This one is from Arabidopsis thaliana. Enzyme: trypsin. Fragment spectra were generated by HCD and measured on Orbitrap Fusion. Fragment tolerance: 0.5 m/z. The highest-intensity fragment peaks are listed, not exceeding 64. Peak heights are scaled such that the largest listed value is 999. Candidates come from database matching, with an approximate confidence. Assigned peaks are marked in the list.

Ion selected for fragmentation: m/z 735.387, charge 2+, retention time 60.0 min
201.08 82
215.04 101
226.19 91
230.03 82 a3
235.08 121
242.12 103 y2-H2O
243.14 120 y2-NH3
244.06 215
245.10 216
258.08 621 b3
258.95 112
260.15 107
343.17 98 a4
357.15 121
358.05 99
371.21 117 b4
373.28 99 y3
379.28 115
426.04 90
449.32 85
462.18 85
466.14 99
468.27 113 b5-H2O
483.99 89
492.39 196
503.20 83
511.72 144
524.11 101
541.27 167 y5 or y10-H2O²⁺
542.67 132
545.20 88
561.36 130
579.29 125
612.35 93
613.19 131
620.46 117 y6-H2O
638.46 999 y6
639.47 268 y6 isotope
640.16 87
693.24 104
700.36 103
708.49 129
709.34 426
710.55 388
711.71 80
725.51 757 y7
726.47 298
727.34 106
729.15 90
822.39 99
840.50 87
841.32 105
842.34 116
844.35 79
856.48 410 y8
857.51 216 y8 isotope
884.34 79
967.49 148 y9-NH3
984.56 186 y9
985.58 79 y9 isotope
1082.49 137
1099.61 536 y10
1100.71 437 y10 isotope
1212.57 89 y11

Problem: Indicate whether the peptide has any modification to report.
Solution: The answer is no.

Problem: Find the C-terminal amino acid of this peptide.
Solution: Lysine (K).

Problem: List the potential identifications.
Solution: GAEIDQMSPPALLK
Probability: 99%